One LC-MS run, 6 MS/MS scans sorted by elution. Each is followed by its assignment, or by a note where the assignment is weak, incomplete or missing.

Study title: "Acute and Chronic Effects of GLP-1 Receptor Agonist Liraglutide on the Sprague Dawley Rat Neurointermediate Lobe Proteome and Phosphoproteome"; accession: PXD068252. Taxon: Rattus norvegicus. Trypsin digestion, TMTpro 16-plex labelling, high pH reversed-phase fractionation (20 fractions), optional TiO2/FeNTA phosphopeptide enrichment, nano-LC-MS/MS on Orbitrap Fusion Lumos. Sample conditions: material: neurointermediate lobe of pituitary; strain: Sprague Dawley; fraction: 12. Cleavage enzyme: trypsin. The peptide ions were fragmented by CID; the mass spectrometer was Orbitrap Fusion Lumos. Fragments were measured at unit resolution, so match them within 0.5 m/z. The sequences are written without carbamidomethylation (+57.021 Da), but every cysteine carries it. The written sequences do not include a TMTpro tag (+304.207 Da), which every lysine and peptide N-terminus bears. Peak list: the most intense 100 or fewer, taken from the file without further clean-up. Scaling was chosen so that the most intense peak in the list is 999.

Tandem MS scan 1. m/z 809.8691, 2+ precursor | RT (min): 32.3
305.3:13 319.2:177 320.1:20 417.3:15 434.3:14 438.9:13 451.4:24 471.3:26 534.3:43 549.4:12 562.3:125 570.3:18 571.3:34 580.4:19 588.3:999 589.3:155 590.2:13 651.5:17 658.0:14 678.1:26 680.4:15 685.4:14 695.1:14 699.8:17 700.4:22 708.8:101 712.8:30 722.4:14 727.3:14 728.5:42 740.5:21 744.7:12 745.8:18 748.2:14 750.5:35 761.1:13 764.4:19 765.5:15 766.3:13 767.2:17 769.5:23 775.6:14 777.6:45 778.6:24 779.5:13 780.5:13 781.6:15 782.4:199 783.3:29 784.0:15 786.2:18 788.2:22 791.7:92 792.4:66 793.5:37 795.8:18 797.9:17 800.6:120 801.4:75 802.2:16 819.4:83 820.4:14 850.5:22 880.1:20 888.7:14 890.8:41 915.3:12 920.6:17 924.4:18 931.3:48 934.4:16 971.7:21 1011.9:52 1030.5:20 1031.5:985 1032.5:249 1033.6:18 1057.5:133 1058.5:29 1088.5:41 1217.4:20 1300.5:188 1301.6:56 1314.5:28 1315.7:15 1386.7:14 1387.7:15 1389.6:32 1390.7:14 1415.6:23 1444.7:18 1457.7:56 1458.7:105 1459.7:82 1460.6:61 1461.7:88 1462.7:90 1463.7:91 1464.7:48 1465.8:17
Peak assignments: 319.2 = y3, 534.3 = a2, 562.3 = b2, 571.3 = y6-NH3, 588.3 = y6, 589.3 = y6 isotope, 782.4 = y8-H2O, 819.4 = b4, 820.4 = b4 isotope, 1031.5 = b6, 1032.5 = b6 isotope, 1057.5 = y10, 1058.5 = y10 isotope, 1088.5 = b7, 1300.5 = b9, 1301.6 = b9 isotope
Rank 1: PCPCPDGPDSGR, 99%
Theoretical neutral mass: 1617.7200 Da
Mass error: +2.2 ppm
Bond coverage: 5 of 11

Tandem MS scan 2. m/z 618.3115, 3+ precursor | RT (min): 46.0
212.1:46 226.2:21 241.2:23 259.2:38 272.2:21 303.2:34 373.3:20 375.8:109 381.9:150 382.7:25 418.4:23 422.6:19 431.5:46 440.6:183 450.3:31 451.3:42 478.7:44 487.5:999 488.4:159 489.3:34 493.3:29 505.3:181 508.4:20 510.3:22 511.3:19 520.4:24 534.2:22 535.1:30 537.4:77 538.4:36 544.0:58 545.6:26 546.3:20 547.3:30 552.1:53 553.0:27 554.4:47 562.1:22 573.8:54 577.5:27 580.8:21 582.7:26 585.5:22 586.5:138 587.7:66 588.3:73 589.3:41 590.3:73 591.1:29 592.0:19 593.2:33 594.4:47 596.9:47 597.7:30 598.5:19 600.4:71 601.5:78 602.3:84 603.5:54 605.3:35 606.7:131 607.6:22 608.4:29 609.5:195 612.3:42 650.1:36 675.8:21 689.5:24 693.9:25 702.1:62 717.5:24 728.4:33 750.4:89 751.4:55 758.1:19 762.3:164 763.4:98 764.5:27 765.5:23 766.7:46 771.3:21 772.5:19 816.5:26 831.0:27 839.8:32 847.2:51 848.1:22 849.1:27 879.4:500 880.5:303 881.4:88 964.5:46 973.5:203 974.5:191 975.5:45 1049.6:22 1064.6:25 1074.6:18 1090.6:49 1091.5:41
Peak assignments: 303.2 = y2, 375.8 = b4++, 381.9 = y6++, 450.3 = y3, 487.5 = y8++, 493.3 = b2, 750.4 = b4, 751.4 = b4 isotope, 762.3 = y6, 763.4 = y6 isotope, 879.4 = b5, 880.5 = b5 isotope, 973.5 = y8, 1090.6 = b7, 1091.5 = b7 isotope
Rank 1: STQEEPNPQSFQR isolated at M+1, 98%
Theoretical neutral mass: 1850.9083 Da
Bond coverage: 6 of 12
Source protein: Coiled-coil domain-containing protein 80 (Ccdc80, Q6QD51)

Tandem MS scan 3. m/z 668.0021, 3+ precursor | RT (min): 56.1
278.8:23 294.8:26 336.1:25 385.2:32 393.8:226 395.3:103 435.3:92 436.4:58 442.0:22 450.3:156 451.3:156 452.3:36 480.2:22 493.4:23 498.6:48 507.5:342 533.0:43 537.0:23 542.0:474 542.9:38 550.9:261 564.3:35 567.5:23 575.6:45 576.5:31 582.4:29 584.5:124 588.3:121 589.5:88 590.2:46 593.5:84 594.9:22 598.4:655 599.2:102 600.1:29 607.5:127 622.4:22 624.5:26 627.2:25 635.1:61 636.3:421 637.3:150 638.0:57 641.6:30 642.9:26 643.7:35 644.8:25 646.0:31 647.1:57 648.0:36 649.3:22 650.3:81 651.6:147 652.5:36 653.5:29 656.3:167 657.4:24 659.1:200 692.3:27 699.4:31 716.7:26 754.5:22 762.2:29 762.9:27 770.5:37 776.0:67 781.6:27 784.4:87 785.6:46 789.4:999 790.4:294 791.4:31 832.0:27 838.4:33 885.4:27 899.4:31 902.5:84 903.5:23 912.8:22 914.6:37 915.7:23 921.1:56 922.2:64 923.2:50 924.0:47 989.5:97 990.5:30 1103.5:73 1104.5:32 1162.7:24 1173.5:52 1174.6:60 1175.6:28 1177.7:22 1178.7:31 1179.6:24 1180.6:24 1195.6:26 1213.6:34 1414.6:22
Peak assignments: 393.8 = b4++, 395.3 = y6++, 435.3 = y3, 450.3 = b5++, 507.5 = b6++, 542.0 = b7-H2O++, 550.9 = b7++, 564.3 = y4, 598.4 = b8-H2O++, 607.5 = b8++, 656.3 = b9++, 692.3 = y5, 784.4 = b11++, 789.4 = y6, 790.4 = y6 isotope, 899.4 = b5, 902.5 = y7, 903.5 = y7 isotope, 914.6 = b13++, 989.5 = y8, 990.5 = y8 isotope, 1103.5 = y9, 1104.5 = y9 isotope, 1213.6 = b8
Rank 1: NHN(+0.98)DLNSLPQEPYR, 50%; N(+0.98)HNDLNSLPQEPYR, 45%
Source protein: Lysosomal alpha-glucosidase (Gaa, Q6P7A9)

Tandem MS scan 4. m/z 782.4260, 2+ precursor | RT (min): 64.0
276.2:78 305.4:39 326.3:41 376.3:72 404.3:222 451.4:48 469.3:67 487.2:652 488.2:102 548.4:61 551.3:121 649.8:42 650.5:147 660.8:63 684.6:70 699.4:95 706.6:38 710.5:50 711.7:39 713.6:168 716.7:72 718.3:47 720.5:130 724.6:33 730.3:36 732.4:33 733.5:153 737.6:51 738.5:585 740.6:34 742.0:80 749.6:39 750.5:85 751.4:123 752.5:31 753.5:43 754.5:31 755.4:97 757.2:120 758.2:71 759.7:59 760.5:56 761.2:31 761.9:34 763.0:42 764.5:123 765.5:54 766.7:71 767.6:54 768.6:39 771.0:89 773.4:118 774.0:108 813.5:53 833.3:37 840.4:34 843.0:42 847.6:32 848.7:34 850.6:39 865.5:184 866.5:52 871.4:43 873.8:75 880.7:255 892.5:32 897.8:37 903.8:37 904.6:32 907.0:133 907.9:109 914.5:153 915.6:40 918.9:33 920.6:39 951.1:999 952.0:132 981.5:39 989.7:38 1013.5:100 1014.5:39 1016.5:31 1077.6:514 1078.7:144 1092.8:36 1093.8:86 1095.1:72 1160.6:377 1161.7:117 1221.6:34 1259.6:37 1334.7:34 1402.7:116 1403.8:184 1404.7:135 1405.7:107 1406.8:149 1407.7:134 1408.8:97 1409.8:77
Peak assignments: 326.3 = y3-NH3, 376.3 = a1, 404.3 = b1, 469.3 = y5-H2O, 487.2 = y5, 488.2 = y5 isotope, 551.3 = b2, 650.5 = b3, 699.4 = y7, 733.5 = b4-H2O, 751.4 = b4, 752.5 = b4 isotope, 773.4 = p-H2O++, 813.5 = y8, 847.6 = b5-H2O, 865.5 = b5, 866.5 = b5 isotope, 914.5 = y9, 915.6 = y9 isotope, 1013.5 = y10, 1014.5 = y10 isotope, 1077.6 = b7, 1078.7 = b7 isotope, 1160.6 = y11, 1161.7 = y11 isotope, 1221.6 = b9
Rank 1: VFVTNPDGSPAR, 99%
Theoretical neutral mass: 1562.8377 Da
Mass error: -0.2 ppm
Bond coverage: 7 of 11
Source protein: Complement C3 (C3, P01026)
Specificity: one end was not made by the enzyme

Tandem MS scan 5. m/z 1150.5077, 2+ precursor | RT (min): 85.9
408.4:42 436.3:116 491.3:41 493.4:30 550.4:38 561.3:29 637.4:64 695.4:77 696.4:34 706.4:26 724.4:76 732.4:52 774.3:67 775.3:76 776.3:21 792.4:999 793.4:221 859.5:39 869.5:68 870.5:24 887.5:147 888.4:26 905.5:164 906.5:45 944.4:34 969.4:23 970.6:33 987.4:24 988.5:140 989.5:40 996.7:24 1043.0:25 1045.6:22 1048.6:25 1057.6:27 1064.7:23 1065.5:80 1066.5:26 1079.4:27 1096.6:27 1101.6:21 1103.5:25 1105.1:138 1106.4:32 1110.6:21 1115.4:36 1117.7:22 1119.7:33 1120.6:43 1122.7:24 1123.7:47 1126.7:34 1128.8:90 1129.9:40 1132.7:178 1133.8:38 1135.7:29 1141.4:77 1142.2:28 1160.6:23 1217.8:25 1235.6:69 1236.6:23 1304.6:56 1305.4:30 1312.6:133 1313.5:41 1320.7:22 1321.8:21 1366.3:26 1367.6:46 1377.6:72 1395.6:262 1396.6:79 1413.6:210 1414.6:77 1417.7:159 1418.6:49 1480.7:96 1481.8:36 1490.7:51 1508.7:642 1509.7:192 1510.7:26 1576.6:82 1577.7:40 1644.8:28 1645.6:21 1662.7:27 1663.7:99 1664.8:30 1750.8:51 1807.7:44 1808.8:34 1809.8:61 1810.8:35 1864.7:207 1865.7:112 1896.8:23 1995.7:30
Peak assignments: 408.4 = a1, 436.3 = b1, 491.3 = y5, 493.4 = b2, 550.4 = b3, 637.4 = b4, 695.4 = y7, 706.4 = b5-H2O, 724.4 = b5, 774.3 = y8-H2O, 775.3 = y8-NH3, 776.3 = y8-NH3 isotope, 792.4 = y8, 793.4 = y8 isotope, 859.5 = a6, 869.5 = b6-H2O, 887.5 = b6 or y9-H2O, 905.5 = y9, 906.5 = y9 isotope, 970.6 = b7-H2O, 988.5 = b7, 989.5 = b7 isotope, 1048.6 = y10-NH3, 1065.5 = y10, 1066.5 = y10 isotope, 1120.6 = a8, 1235.6 = b9, 1236.6 = b9 isotope, 1312.6 = y12, 1313.5 = y12 isotope, 1377.6 = b10-H2O, 1395.6 = b10, 1413.6 = y13, 1414.6 = y13 isotope, 1480.7 = a11, 1490.7 = b11-H2O, 1508.7 = b11, 1509.7 = b11 isotope, 1576.6 = y14, 1577.7 = y14 isotope, 1644.8 = b13-H2O, 1662.7 = b13, 1663.7 = y15, 1664.8 = y15 isotope, 1750.8 = y16, 1807.7 = y17, 1808.8 = y17 isotope, 1809.8 = b14, 1810.8 = b14 isotope, 1864.7 = y18, 1865.7 = y18 isotope, 1896.8 = b15
Rank 1: MGGSSYTCSCLPGFSGDGR, 99%
Theoretical neutral mass: 2298.9992 Da
Mass error: +0.7 ppm
Bond coverage: 14 of 18
Source protein: Nidogen 1 (Nid1, F1LM84)
Specificity: one end was not made by the enzyme

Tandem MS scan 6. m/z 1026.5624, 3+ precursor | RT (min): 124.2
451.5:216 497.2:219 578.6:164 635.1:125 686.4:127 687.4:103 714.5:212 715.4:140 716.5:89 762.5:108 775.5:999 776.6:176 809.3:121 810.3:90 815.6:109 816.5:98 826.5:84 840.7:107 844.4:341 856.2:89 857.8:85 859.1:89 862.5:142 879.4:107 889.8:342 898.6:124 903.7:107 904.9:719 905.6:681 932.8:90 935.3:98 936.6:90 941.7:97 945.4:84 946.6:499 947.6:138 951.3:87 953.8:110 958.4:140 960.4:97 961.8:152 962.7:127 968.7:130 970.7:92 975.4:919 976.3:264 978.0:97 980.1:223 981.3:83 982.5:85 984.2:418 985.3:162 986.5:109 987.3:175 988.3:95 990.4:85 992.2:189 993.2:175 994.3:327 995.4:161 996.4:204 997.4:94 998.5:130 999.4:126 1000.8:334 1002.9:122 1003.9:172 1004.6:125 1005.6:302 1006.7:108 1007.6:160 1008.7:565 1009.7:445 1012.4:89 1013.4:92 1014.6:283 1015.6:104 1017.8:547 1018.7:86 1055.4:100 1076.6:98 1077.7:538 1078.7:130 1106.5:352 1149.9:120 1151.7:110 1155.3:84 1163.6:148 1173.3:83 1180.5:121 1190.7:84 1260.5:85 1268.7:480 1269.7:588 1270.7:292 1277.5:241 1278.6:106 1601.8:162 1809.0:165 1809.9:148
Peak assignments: 714.5 = y6, 775.5 = b11++, 856.2 = y16++, 862.5 = b5-NH3, 879.4 = b5, 904.9 = y17++, 1268.7 = b8
Rank 1: EGM(+15.99)QLIYLPPSPLLAESTTPITDIR isolated at M+2, 70%; something unlisted, 30%